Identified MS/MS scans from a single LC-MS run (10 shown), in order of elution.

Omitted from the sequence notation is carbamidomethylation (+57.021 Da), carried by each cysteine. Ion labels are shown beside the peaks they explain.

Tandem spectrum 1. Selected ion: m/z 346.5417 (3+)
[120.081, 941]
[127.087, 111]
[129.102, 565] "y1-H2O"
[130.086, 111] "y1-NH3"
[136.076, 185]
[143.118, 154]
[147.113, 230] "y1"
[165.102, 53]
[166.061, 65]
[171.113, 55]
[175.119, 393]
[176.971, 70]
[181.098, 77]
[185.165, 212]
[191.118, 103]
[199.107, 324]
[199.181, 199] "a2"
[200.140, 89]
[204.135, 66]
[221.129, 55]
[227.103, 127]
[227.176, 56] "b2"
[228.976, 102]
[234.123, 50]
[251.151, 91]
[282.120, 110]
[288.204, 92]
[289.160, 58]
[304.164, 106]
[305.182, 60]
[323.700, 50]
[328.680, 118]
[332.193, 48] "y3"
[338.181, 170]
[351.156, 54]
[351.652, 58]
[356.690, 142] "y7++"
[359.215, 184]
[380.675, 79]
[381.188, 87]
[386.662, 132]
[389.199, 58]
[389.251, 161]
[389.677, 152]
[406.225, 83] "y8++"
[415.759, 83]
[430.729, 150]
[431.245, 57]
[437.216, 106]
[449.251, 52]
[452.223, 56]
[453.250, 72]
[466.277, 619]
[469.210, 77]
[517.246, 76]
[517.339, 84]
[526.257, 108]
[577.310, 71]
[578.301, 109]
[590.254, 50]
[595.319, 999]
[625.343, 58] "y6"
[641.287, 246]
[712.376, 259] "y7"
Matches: {"ILVSGHVANK": "fairly high"}
Formula: C46H80N14O13

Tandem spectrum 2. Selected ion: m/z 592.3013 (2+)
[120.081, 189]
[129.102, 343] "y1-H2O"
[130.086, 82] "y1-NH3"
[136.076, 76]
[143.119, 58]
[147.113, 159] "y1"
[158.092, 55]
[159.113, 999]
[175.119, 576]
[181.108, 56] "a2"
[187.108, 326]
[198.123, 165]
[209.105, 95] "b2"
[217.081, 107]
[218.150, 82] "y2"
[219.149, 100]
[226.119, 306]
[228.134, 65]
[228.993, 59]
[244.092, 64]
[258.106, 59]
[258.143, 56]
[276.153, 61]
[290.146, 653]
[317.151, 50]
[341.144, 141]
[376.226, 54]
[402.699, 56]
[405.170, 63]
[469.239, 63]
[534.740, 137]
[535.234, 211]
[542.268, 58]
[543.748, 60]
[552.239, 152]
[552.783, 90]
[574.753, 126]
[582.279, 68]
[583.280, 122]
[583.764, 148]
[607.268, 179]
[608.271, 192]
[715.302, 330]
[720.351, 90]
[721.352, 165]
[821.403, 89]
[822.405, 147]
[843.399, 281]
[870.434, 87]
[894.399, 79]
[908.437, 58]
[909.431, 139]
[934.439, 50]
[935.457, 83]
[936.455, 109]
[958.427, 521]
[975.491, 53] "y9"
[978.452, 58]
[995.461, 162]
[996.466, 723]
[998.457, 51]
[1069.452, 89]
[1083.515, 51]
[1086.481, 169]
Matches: {"HAALSEEIDAK": "fairly high"}
Formula: C50H82N14O19

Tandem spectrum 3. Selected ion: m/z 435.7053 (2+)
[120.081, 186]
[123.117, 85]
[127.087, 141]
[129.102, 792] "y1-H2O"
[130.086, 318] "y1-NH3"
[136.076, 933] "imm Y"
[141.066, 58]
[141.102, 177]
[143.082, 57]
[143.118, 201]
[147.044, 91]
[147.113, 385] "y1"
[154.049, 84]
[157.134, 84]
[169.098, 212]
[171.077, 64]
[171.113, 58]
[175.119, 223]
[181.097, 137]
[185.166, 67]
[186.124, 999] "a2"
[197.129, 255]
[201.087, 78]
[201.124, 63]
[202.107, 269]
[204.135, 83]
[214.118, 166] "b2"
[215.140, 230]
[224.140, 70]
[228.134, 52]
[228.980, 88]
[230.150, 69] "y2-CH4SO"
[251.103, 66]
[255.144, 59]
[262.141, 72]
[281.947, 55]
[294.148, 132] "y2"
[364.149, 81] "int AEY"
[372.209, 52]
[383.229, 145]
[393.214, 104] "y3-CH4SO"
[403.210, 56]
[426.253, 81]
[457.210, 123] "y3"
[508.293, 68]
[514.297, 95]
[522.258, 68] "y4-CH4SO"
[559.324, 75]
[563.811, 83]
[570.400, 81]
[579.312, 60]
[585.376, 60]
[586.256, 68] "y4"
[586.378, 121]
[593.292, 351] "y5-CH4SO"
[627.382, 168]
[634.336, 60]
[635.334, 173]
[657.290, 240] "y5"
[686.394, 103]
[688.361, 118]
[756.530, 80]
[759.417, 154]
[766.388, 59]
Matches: {"NVAEYM(ox)K": "high"}
Formula: C37H59N9O13S

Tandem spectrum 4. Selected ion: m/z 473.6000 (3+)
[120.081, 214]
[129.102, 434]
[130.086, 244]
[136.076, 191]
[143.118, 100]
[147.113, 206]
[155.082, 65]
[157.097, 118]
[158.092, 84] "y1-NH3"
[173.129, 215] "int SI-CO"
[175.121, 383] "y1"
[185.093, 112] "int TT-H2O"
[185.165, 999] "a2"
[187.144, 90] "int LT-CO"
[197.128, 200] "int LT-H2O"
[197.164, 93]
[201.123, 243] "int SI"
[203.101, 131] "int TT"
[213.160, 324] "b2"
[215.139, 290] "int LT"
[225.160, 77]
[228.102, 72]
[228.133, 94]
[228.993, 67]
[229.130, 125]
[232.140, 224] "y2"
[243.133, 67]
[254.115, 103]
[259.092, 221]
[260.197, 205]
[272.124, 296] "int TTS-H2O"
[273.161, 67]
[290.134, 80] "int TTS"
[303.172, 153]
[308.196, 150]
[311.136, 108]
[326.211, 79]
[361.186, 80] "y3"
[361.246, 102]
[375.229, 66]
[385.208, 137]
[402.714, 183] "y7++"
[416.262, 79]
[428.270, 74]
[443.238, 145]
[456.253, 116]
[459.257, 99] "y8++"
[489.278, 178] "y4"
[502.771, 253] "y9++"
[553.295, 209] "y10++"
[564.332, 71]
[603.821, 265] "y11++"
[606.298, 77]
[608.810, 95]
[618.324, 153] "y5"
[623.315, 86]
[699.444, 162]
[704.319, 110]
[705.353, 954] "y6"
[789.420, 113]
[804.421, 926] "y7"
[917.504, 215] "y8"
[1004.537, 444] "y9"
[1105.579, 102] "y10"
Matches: {"VLTTSIVSEKEGR": "high"}
Formula: C60H107N17O22

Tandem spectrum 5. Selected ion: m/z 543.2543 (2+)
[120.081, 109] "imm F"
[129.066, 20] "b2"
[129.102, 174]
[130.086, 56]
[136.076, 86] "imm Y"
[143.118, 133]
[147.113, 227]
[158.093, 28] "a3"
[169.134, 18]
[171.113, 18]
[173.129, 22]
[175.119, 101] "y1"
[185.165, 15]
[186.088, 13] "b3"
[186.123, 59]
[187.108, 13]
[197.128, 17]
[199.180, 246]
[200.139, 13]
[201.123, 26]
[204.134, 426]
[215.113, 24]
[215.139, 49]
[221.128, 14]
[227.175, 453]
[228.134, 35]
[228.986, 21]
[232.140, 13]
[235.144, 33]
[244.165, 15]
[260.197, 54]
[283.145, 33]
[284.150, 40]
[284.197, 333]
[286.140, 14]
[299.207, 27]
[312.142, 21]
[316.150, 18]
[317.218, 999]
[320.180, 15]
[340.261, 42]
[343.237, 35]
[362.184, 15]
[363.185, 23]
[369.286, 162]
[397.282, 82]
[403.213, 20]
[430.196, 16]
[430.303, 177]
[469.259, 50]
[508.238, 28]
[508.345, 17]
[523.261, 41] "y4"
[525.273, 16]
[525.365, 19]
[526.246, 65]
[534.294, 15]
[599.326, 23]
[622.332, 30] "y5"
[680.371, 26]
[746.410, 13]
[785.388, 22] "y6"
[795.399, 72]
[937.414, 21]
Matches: {"AGGDYVFNSR": "fairly high"}
Formula: C47H68N14O16

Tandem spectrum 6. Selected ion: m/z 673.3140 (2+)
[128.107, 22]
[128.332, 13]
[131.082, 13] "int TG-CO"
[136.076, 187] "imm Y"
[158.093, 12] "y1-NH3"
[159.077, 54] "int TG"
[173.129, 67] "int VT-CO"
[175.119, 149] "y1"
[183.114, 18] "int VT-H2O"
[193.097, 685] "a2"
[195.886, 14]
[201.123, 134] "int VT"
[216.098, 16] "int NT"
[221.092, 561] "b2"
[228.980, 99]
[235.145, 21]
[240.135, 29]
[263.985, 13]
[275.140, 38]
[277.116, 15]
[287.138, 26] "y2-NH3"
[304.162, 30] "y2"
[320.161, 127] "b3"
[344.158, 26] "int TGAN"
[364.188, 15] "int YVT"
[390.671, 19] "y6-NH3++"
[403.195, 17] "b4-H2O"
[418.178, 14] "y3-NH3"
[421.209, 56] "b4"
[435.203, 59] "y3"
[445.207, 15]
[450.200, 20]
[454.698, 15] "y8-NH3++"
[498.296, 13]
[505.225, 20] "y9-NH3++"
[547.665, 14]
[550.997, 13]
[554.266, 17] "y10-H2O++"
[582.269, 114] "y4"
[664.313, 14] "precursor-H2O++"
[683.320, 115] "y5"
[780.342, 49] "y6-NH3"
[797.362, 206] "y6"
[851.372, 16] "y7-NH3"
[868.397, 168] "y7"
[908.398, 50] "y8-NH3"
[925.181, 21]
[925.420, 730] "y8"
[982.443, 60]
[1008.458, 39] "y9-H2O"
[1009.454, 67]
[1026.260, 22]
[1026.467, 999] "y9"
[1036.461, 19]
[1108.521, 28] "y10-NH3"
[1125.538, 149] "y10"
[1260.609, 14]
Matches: {"GYVTGANTFMER": "high"}
Formula: C58H88N16O19S

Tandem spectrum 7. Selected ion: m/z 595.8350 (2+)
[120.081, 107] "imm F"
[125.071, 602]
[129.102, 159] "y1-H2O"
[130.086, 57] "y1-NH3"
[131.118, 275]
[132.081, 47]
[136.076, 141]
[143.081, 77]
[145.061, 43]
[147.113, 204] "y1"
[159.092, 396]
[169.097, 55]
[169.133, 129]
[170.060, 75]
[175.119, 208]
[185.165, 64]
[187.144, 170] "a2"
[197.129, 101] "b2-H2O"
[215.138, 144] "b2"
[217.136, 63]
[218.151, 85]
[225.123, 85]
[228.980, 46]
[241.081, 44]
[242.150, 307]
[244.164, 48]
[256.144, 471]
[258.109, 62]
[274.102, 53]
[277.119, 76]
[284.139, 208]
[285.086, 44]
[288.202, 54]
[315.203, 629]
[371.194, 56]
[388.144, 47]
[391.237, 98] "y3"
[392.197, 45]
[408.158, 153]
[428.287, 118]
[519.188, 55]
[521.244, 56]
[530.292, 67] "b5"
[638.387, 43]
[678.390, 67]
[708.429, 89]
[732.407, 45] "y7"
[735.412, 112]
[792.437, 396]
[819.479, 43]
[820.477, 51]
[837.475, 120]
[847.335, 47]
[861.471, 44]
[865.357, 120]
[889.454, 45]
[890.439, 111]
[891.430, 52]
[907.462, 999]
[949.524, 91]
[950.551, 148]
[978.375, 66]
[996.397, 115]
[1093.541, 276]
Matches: {"TLMLAGNVPFK": "fairly high"}
Formula: C55H91N13O14S

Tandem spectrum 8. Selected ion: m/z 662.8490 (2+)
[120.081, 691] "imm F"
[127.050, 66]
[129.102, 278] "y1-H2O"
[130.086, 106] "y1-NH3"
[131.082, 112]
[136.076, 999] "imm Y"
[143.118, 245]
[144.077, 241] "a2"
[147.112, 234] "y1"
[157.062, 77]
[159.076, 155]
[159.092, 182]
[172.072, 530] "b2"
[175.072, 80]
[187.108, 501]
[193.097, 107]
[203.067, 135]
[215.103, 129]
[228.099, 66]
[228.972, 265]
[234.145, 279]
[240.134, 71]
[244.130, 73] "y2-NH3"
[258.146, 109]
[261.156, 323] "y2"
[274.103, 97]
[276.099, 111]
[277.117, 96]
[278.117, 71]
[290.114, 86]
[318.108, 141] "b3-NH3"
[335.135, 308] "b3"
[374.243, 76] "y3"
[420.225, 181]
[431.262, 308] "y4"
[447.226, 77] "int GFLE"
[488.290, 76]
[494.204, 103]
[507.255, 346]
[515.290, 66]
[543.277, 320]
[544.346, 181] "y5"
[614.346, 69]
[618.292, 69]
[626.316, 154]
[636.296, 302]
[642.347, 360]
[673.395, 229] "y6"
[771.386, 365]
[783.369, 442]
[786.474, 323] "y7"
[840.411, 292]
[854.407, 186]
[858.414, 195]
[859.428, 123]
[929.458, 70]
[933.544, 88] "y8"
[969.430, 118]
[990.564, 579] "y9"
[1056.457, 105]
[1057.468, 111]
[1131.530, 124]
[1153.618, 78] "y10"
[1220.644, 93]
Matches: {"NGYGFLELGLNK": "high"}
Formula: C61H93N15O18

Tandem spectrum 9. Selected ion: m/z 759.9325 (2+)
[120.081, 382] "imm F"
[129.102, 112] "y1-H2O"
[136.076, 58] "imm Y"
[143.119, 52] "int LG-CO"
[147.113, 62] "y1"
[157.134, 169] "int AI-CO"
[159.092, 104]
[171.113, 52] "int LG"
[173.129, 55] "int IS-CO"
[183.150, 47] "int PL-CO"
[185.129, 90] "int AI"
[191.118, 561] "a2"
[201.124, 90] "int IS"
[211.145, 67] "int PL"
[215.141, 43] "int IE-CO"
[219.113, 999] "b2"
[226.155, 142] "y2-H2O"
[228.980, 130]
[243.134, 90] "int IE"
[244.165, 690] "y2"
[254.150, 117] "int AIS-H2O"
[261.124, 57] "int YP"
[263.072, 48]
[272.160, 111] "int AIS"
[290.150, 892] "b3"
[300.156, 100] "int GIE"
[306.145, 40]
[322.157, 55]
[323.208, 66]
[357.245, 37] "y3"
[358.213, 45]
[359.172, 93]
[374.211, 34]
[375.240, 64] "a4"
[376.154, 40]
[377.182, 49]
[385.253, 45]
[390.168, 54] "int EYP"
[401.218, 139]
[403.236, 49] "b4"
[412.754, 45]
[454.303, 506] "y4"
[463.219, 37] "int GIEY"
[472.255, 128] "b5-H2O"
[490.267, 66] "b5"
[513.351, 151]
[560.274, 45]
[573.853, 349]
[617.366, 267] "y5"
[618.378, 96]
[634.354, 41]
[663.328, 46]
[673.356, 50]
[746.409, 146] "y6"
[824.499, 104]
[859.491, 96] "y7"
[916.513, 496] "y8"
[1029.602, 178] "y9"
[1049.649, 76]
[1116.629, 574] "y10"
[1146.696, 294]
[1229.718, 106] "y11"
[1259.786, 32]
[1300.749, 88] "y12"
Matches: {"AFAISLGIEYPLPK": "high"}
Formula: C74H115N15O19

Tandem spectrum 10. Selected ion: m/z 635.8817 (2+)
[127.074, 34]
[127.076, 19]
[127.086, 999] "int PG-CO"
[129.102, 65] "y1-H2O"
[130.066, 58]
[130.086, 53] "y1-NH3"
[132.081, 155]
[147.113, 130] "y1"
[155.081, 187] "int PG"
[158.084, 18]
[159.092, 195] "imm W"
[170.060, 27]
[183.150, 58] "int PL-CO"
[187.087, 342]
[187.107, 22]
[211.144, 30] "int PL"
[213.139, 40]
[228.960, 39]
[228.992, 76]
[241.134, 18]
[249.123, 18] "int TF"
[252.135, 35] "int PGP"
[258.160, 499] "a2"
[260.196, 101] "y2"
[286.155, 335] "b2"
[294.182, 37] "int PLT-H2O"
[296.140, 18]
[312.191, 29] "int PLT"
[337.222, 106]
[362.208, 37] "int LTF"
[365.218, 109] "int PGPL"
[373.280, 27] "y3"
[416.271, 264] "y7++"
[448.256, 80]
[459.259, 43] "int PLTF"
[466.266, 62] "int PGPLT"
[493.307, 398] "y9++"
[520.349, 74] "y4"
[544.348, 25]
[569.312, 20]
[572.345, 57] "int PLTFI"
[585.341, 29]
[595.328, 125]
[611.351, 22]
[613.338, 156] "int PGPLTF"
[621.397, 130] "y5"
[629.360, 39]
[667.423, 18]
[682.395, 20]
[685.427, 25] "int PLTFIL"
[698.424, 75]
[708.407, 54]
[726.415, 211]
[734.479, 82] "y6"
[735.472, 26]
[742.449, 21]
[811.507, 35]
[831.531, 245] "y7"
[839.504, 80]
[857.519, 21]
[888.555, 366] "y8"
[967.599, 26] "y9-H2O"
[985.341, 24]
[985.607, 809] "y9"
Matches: {"VWPGPLTFILK": "high"}
Formula: C65H99N13O13

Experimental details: The sample: organism: Metallosphaera javensis; material: whole cells; treatment: none (host monoculture). Cleaved with trypsin. Instrument = Orbitrap Exploris 480; fragmentation = HCD.